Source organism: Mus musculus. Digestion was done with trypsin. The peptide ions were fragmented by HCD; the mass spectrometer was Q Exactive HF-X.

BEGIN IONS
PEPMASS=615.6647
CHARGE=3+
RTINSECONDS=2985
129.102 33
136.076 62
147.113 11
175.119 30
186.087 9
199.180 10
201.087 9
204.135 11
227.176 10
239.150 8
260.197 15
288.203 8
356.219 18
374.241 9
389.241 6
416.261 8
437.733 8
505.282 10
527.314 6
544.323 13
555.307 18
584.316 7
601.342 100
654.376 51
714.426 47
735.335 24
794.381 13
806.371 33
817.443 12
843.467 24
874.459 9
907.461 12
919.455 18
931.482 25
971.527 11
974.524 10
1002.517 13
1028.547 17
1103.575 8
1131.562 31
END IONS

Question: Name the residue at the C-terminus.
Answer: It is arginine (R).

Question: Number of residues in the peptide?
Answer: Residue count: 17.

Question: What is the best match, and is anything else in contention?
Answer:
* VRPCVVYGGAEIGQQIR	0.99

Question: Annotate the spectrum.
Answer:
136.076: imm Y
175.119: y(1)
186.087: int(GQ)
201.087: int(AE)
239.150: b(2)-NH3
288.203: y(2)
416.261: y(3)
437.733: b(8)(2+)
527.314: a(5)
544.323: y(4)
555.307: b(5)
584.316: y(5)-NH3
601.342: y(5)
654.376: b(6)
714.426: y(6)
817.443: b(7)
843.467: y(7)
874.459: b(8)
931.482: b(9)
971.527: y(9)
974.524: a(10)
1002.517: b(10)
1028.547: y(10)
1131.562: b(11)

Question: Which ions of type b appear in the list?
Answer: b5, b6, b7, b8, b9, b10 and b11.

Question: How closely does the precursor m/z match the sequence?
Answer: We calculate m/z 615.6648, so the error is -0.2 ppm.